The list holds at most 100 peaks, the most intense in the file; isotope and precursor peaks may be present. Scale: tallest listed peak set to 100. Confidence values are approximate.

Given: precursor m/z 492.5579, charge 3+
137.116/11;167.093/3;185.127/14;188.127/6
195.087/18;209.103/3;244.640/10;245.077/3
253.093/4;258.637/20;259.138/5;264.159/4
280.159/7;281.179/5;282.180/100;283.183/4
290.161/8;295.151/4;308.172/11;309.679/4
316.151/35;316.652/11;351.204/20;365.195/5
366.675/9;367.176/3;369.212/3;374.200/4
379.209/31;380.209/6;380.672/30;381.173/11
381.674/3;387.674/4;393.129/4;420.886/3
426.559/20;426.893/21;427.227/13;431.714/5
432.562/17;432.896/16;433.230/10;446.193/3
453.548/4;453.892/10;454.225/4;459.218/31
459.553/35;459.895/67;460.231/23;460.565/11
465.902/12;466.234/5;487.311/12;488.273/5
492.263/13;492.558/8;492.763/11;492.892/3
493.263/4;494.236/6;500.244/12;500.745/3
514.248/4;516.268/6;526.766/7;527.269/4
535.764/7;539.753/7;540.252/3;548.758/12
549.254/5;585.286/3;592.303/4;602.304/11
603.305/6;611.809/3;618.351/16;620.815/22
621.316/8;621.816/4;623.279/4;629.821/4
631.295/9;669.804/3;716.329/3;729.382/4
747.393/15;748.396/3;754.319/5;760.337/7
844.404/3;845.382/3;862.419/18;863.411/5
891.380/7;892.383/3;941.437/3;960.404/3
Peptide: HGLAHDEMK[+8.0142]S[+79.9663]PR[+10.0083]
Conf.: firm, 99%
Could also be: n/a
Modified residues: a heavy SILAC label on K9, phosphorylation on S10 and a heavy SILAC label on R12
Calculated monoisotopic mass: 1474.6507 Da
Precursor error: +0.8 ppm
Source protein: Thyroid hormone receptor-associated protein 3 (THRAP3, Q9Y2W1)
Precursor neutral mass: 1474.652 Da
Annotated peaks: 185.127 y1, 282.180 y2, 585.286 y4, 716.329 y5, 960.404 y7, 669.804 y11^2+, 195.087 b2, 308.172 b3, 379.209 b4, 516.268 b5, 258.637 b5^2+, 631.295 b6, 316.151 b6^2+, 760.337 b7, 380.672 b7^2+, 891.380 b8, 446.193 b8^2+, 514.248 b9^2+, 351.204 y3-H3PO4, 487.311 y4-H3PO4, 618.351 y5-H3PO4, 309.679 y5-H3PO4^2+, 747.393 y6-H3PO4, 374.200 y6-H3PO4^2+, 862.419 y7-H3PO4, 431.714 y7-H3PO4^2+, 500.244 y8-H3PO4^2+, 535.764 y9-H3PO4^2+, 592.303 y10-H3PO4^2+, 620.815 y11-H3PO4^2+, 290.161 b3-H2O, 548.758 b10-H3PO4^2+, 167.093 a2, 488.273 a5, 603.305 a6, 459.895 precursor-H3PO4^3+, 492.558 precursor^3+, 209.103 int. AH, 245.077 int. DE, 253.093 int. HD, 259.138 b5^2+ iso1, 283.183 y2 iso1, 316.652 b6^2+ iso1, 380.209 b4 iso1, 381.173 b7^2+ iso1, 381.674 b7^2+ iso2, 460.231 precursor-H3PO4^3+ iso1, 460.565 precursor-H3PO4^3+ iso2, 492.892 precursor^3+ iso1, 500.745 y8-H3PO4^2+ iso1, 549.254 b10-H3PO4^2+ iso1, 621.316 y11-H3PO4^2+ iso1, 621.816 y11-H3PO4^2+ iso2, 748.396 y6-H3PO4 iso1, 863.411 y7-H3PO4 iso1, 892.383 b8 iso1

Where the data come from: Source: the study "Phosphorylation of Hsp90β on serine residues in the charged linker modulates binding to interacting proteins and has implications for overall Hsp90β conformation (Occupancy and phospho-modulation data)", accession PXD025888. Sample species: Homo sapiens. Spectra were acquired on Orbitrap Fusion.